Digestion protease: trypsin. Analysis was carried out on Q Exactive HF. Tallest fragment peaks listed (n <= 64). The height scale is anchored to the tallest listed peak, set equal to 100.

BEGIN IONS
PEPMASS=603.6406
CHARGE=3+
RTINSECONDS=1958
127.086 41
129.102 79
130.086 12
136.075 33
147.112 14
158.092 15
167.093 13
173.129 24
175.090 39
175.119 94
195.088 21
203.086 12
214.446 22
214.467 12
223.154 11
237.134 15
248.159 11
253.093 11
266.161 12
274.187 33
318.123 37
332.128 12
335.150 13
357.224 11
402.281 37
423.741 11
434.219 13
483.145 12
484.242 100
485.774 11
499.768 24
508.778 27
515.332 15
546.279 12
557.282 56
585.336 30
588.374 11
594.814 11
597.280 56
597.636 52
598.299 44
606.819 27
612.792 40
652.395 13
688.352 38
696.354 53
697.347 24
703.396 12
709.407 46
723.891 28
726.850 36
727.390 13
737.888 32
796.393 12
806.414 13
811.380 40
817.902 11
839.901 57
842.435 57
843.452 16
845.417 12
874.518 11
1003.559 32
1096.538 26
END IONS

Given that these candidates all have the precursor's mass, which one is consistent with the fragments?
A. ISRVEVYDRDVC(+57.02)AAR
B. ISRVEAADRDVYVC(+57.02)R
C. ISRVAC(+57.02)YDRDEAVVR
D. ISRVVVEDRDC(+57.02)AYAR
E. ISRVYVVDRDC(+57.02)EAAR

Selected: B, ISRVEAADRDVYVC(+57.02)R.

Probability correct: 99%
Matched peaks: 136.075 (immonium Y), 158.092 (y1-NH3), 173.129 (a2), 175.119 (y1), 318.123 (y2-NH3), 335.150 (y2), 357.224 (b3), 434.219 (y3), 484.242 (y7^2), 499.768 (b9^2), 557.282 (b10^2), 585.336 (b5), 597.280 (y4), 597.636 (parent-H2O^3), 598.299 (b11-NH3^2), 606.819 (b11^2), 612.792 (y10^2), 688.352 (b12^2), 696.354 (y5), 709.407 (b7-H2O), 726.850 (y12^2), 737.888 (b13^2), 796.393 (y13-NH3^2), 811.380 (y6), 817.902 (b14^2), 839.901 (y14-NH3^2), 842.435 (b8), 1096.538 (b10-NH3)